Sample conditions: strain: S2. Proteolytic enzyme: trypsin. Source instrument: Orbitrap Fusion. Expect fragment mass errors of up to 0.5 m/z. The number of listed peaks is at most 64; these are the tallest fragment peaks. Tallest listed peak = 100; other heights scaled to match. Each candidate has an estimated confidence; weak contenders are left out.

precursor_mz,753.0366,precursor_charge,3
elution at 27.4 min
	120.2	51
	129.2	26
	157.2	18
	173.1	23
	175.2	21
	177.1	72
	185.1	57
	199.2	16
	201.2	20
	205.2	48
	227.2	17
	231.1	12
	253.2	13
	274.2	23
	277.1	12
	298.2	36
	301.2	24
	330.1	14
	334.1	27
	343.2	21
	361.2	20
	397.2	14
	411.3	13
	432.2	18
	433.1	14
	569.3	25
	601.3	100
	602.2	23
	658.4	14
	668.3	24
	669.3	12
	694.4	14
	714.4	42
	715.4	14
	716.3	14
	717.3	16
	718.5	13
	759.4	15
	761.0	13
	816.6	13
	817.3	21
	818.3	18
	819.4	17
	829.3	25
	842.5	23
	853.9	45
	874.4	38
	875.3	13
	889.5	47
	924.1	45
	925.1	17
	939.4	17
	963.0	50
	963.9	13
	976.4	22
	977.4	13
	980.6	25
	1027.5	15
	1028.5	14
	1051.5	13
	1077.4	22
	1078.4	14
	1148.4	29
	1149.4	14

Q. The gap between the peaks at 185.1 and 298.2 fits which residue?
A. The match is leucine or isoleucine (L/I): gap 113.1, residue mass 113.1.

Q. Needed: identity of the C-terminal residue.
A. The residue is arginine (R).

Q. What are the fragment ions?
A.
mz,ion
157.2,a2 or y1-H2O
175.2,y1
185.1,b2
298.2,b3
343.2,y3-H2O
361.2,y3
411.3,b4
432.2,y4
569.3,y5
601.3,y11^2+
658.4,y12^2+
668.3,y6
669.3,y6 iso1
759.4,y14^2+
817.3,y15^2+
874.4,y16^2+
924.1,y17^2+
939.4,y9
980.6,y18^2+

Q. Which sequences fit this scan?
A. IAILVDDMADTC[Carbamidomethyl]GTIVHAADR
How sure: firm

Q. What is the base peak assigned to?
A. The peak at m/z 601.3 comes from y11^2+, that is, the last 11 residues (TCGTIVHAADR), charge 2+.

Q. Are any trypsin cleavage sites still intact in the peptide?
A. The peptide contains none.

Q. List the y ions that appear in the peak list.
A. y1, y3, y4, y5, y6, y9, y11, y12, y14, y15, y16, y17 and y18.